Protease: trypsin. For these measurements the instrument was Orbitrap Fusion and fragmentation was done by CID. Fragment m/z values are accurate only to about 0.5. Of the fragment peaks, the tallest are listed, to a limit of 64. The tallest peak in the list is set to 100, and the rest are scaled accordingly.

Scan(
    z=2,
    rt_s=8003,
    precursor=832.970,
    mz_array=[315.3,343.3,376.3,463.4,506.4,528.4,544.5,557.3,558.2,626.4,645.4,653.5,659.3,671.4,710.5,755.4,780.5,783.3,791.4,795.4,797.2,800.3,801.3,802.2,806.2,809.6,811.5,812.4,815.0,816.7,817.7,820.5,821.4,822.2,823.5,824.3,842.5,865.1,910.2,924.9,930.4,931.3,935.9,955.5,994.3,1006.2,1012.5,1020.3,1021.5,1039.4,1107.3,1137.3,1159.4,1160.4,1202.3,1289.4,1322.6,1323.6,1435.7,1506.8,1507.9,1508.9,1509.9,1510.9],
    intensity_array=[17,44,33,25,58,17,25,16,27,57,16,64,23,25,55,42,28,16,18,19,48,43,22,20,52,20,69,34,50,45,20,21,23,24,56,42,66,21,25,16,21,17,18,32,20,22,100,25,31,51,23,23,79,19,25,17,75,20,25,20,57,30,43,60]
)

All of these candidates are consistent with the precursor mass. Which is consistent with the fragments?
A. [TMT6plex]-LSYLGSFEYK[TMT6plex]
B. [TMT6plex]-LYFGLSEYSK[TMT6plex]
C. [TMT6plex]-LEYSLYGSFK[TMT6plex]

B
The b and y ions that match come to 5 for A, 18 for B and 4 for C.

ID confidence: near certain
Interpreted peaks: y7 = 1012.5; y9 = 1322.6; y5 = 842.5; b3 = 653.5; b2 = 506.4; y3 = 626.4; b5 = 823.5; b4 = 710.5; b1 = 343.3; y4 = 755.4; y1 = 376.3; y6 = 955.5; y2 = 463.4; y9+i = 1323.6; a1 = 315.3